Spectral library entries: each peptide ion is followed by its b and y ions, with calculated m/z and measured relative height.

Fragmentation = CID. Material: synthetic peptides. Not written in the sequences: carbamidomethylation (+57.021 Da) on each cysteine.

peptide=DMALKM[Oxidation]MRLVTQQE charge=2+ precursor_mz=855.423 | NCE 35
Mz 247.075 Int 2 [b2]
Mz 276.119 Int 5 [y2]
Mz 318.112 Int 6 [b3]
Mz 404.178 Int 2 [y3]
Mz 419.187 Int 1 [b7^2]
Mz 431.196 Int 4 [b4]
Mz 437.243 Int 2 [y7^2]
Mz 497.238 Int 3 [b8^2]
Mz 505.225 Int 8 [y4]
Mz 559.291 Int 3 [b5]
Mz 576.281 Int 2 [y9^2]
Mz 603.314 Int 4 [b10^2]
Mz 604.294 Int 3 [y5]
Mz 640.328 Int 7 [y10^2]
Mz 696.871 Int 9 [y11^2]
Mz 706.326 Int 9 [b6]
Mz 717.867 Int 15 [b12^2]
Mz 732.389 Int 17 [y12^2]
Mz 781.896 Int 97 [b13^2]
Mz 797.909 Int 48 [y13^2]
Mz 837.367 Int 100 [b7]
Mz 873.479 Int 10 [y7]
Mz 993.468 Int 3 [b8]
Mz 1004.519 Int 10 [y8]
Mz 1106.552 Int 7 [b9]
Mz 1151.555 Int 12 [y9]
Mz 1205.620 Int 27 [b10]
Mz 1279.650 Int 7 [y10]
Mz 1306.668 Int 5 [b11]
Mz 1392.734 Int 2 [y11]
Mz 1434.727 Int 8 [b12]
Mz 1463.771 Int 1 [y12]
Mz 1562.785 Int 1 [b13]

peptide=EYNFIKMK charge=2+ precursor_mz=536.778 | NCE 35
Mz 260.170 Int 6 [y4^2]
Mz 278.153 Int 29 [y2]
Mz 293.113 Int 11 [b2]
Mz 333.704 Int 2 [y5^2]
Mz 398.205 Int 1 [b6^2]
Mz 406.248 Int 48 [y3]
Mz 407.156 Int 19 [b3]
Mz 463.726 Int 4 [b7^2]
Mz 472.257 Int 68 [y7^2]
Mz 519.332 Int 100 [y4]
Mz 554.225 Int 7 [b4]
Mz 666.401 Int 36 [y5]
Mz 667.309 Int 19 [b5]
Mz 780.444 Int 62 [y6]
Mz 795.404 Int 3 [b6]
Mz 926.444 Int 20 [b7]
Mz 943.507 Int 2 [y7]

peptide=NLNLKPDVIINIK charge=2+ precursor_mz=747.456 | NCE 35
Mz 228.134 Int 9 [b2]
Mz 260.197 Int 2 [y2]
Mz 342.177 Int 14 [b3]
Mz 350.242 Int 1 [y6^2]
Mz 374.240 Int 5 [y3]
Mz 398.222 Int 1 [b7^2]
Mz 455.261 Int 17 [b4]
Mz 456.282 Int 4 [y8^2]
Mz 487.324 Int 5 [y4]
Mz 504.298 Int 3 [b9^2]
Mz 520.329 Int 3 [y9^2]
Mz 560.840 Int 4 [b10^2]
Mz 576.871 Int 1 [y10^2]
Mz 583.356 Int 3 [b5]
Mz 600.408 Int 6 [y5]
Mz 617.861 Int 3 [b11^2]
Mz 633.893 Int 25 [y11^2]
Mz 674.403 Int 6 [b12^2]
Mz 680.409 Int 4 [b6]
Mz 690.435 Int 10 [y12^2]
Mz 699.476 Int 10 [y6]
Mz 795.436 Int 5 [b7]
Mz 814.503 Int 2 [y7]
Mz 894.504 Int 9 [b8]
Mz 911.556 Int 100 [y8]
Mz 1007.588 Int 15 [b9]
Mz 1039.651 Int 26 [y9]
Mz 1120.672 Int 8 [b10]
Mz 1152.735 Int 8 [y10]
Mz 1234.715 Int 7 [b11]
Mz 1266.778 Int 5 [y11]
Mz 1347.799 Int 5 [b12]

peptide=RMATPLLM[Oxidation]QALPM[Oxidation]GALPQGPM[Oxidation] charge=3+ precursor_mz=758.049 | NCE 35
Mz 263.106 Int 33 [y2]
Mz 279.147 Int 2 [b5^2]
Mz 288.149 Int 1 [b2]
Mz 320.127 Int 10 [y3]
Mz 359.186 Int 2 [b3]
Mz 392.231 Int 3 [b7^2]
Mz 448.186 Int 2 [y4]
Mz 460.234 Int 5 [b4]
Mz 465.749 Int 6 [b8^2]
Mz 529.778 Int 16 [b9^2]
Mz 545.239 Int 67 [y5]
Mz 557.286 Int 7 [b5]
Mz 565.296 Int 57 [b10^2]
Mz 621.839 Int 40 [b11^2]
Mz 658.323 Int 21 [y6]
Mz 670.365 Int 57 [b12^2]
Mz 670.370 Int 57 [b6]
Mz 729.360 Int 72 [y7]
Mz 743.883 Int 31 [b13^2]
Mz 772.393 Int 3 [b14^2]
Mz 783.455 Int 7 [b7]
Mz 786.381 Int 14 [y8]
Mz 807.912 Int 25 [b15^2]
Mz 864.454 Int 66 [b16^2]
Mz 930.490 Int 20 [b8]
Mz 933.417 Int 7 [y9]
Mz 977.010 Int 44 [b18^2]
Mz 1005.520 Int 100 [b19^2]
Mz 1030.470 Int 76 [y10]
Mz 1058.549 Int 5 [b9]
Mz 1129.586 Int 6 [b10]
Mz 1143.554 Int 6 [y11]
Mz 1214.591 Int 4 [y12]
Mz 1242.670 Int 12 [b11]
Mz 1342.649 Int 4 [y13]

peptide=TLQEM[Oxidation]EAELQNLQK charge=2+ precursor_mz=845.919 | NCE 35
Mz 275.171 Int 10 [y2]
Mz 343.198 Int 5 [b3]
Mz 388.255 Int 24 [y3]
Mz 472.240 Int 8 [b4]
Mz 472.264 Int 8 [y8^2]
Mz 502.298 Int 87 [y4]
Mz 536.785 Int 1 [y9^2]
Mz 610.303 Int 3 [y10^2]
Mz 619.276 Int 9 [b5]
Mz 630.357 Int 83 [y5]
Mz 674.824 Int 3 [y11^2]
Mz 738.854 Int 100 [y12^2]
Mz 743.441 Int 89 [y6]
Mz 748.318 Int 20 [b6]
Mz 795.396 Int 6 [y13^2]
Mz 819.355 Int 32 [b7]
Mz 872.484 Int 66 [y7]
Mz 943.521 Int 60 [y8]
Mz 948.398 Int 47 [b8]
Mz 1061.482 Int 56 [b9]
Mz 1072.563 Int 44 [y9]
Mz 1189.541 Int 58 [b10]
Mz 1219.599 Int 34 [y10]
Mz 1303.583 Int 17 [b11]
Mz 1348.641 Int 48 [y11]
Mz 1416.667 Int 37 [b12]
Mz 1476.700 Int 8 [y12]
Mz 1544.726 Int 23 [b13]

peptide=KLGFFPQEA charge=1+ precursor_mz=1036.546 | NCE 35
Mz 299.208 Int 1 [b3]
Mz 347.156 Int 1 [y3]
Mz 444.209 Int 48 [y4]
Mz 446.276 Int 8 [b4]
Mz 591.277 Int 34 [y5]
Mz 593.345 Int 100 [b5]
Mz 690.397 Int 9 [b6]
Mz 738.346 Int 2 [y6]
Mz 795.367 Int 4 [y7]
Mz 818.456 Int 22 [b7]
Mz 908.451 Int 19 [y8]
Mz 947.499 Int 80 [b8]

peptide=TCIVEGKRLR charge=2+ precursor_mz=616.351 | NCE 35
Mz 175.119 Int 9 [y1]
Mz 262.086 Int 75 [b2]
Mz 288.203 Int 39 [y2]
Mz 315.214 Int 29 [y5^2]
Mz 375.170 Int 63 [b3]
Mz 379.735 Int 8 [y6^2]
Mz 429.269 Int 24 [y7^2]
Mz 444.304 Int 17 [y3]
Mz 474.238 Int 28 [b4]
Mz 485.811 Int 65 [y8^2]
Mz 529.295 Int 12 [b9^2]
Mz 565.827 Int 31 [y9^2]
Mz 572.399 Int 43 [y4]
Mz 603.281 Int 18 [b5]
Mz 629.421 Int 100 [y5]
Mz 660.302 Int 3 [b6]
Mz 758.463 Int 46 [y6]
Mz 857.532 Int 30 [y7]
Mz 944.498 Int 24 [b8]
Mz 970.616 Int 13 [y8]
Mz 1057.582 Int 80 [b9]

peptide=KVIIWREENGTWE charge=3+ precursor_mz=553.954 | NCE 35
Mz 171.131 Int 1 [b3^2]
Mz 228.171 Int 1 [b2]
Mz 320.713 Int 1 [b5^2]
Mz 334.140 Int 8 [y2]
Mz 341.255 Int 1 [b3]
Mz 398.763 Int 1 [b6^2]
Mz 435.187 Int 1 [y3]
Mz 454.339 Int 1 [b4]
Mz 463.285 Int 1 [b7^2]
Mz 492.209 Int 1 [y4]
Mz 510.723 Int 1 [y8^2]
Mz 527.806 Int 3 [b8^2]
Mz 584.827 Int 3 [b9^2]
Mz 603.762 Int 1 [y9^2]
Mz 606.252 Int 1 [y5]
Mz 613.338 Int 2 [b10^2]
Mz 640.418 Int 1 [b5]
Mz 660.304 Int 1 [y10^2]
Mz 663.862 Int 43 [b11^2]
Mz 716.846 Int 1 [y11^2]
Mz 735.294 Int 1 [y6]
Mz 756.902 Int 100 [b12^2]
Mz 766.381 Int 1 [y12^2]
Mz 796.519 Int 1 [b6]
Mz 864.337 Int 1 [y7]
Mz 925.562 Int 1 [b7]
Mz 1020.438 Int 1 [y8]
Mz 1054.604 Int 1 [b8]
Mz 1168.647 Int 1 [b9]
Mz 1206.517 Int 1 [y9]
Mz 1326.716 Int 1 [b11]